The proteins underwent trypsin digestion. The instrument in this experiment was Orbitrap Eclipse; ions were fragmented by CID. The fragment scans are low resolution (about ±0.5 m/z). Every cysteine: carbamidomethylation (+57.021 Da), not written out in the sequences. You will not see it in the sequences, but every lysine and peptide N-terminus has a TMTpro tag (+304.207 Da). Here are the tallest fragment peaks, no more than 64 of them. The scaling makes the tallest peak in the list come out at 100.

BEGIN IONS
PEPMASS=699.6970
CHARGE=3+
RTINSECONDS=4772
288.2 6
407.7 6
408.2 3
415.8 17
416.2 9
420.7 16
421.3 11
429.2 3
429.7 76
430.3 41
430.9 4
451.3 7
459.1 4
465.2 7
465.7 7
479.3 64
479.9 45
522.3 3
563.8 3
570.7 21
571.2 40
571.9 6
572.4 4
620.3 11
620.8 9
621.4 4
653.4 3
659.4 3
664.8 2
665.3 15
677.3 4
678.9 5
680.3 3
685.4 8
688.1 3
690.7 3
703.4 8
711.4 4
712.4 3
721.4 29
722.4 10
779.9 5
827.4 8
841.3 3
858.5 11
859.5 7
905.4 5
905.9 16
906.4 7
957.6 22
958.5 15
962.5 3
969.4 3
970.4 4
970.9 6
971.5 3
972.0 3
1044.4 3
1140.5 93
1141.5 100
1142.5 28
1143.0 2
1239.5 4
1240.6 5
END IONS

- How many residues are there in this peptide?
  It contains 15 residues.

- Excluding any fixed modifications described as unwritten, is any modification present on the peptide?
  None to report.

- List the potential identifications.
  1) TLTTHVPCGDFFEIR: 0.99

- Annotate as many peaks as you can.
  y2	288.2
b5^2+	429.7
b6^2+	479.3
y8^2+	522.3
y9^2+	571.2
y10^2+ or b3	620.3
b4-H2O	703.4
y5	711.4
y5 isotope	712.4
b4	721.4
b4 isotope	722.4
b5	858.5
b5 isotope	859.5
b13^2+	905.9
b6	957.6
b6 isotope	958.5
y9	1140.5
y10	1239.5

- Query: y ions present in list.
  y2, y5, y8, y9 and y10.

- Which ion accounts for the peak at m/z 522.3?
  m/z 522.3 is labelled y8^2+, which refers to the last 8 residues (CGDFFEIR), charge 2+.

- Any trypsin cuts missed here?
  It has none.

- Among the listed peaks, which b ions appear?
  b4, b5, b6 and b13.